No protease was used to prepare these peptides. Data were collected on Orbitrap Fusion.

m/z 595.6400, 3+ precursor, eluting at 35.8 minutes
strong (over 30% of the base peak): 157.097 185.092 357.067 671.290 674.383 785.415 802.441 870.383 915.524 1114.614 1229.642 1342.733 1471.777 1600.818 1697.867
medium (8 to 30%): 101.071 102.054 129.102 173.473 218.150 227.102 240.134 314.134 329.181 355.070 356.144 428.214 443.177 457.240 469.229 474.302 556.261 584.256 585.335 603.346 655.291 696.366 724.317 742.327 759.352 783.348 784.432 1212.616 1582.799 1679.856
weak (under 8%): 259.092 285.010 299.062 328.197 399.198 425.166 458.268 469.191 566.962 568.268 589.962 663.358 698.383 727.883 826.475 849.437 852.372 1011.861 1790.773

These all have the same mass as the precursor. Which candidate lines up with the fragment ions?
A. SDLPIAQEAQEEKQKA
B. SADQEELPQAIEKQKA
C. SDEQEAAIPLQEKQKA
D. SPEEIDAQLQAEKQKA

Option: D; peptide: SPEEIDAQLQAEKQKA. Matched ions (b and y): 5 for A, 8 for B, 5 for C and 21 for D.

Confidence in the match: almost certain, 99%
Fragment ions:
1697.867: y15+
1600.818: y14+
1229.642: y11+
1471.777: y13+
674.383: y6+
1342.733: y12+
915.524: y8+
802.441: y7+
785.415: y7-NH3+
870.383: b8+
1114.614: y10+
671.290: b6+
185.092: b2+
157.097: a2+
1582.799: y14-H2O+
603.346: y5+
314.134: b3+
443.177: b4+
742.327: b7+
585.335: y5-H2O+
474.302: y4+
584.256: int(PEEID)
218.150: y2+
784.432: y7-H2O+
101.071: immonium Q
556.261: b5+
227.102: int(PE)
1212.616: y11-NH3+
1679.856: y15-H2O+
457.240: int(QAEK)
428.214: int(IDAQ)
356.144: int(PEE)
724.317: b7-H2O+
655.291: int(PEEIDA)
469.229: int(PEEI)
329.181: y3-NH3+
102.054: immonium E
259.092: int(EE)
852.372: b8-H2O+
727.883: y13-NH3++
849.437: y15++
589.962: prec-NH3+++
425.166: b4-H2O+
328.197: y3-H2O+
458.268: y8++
663.358: y12-NH3++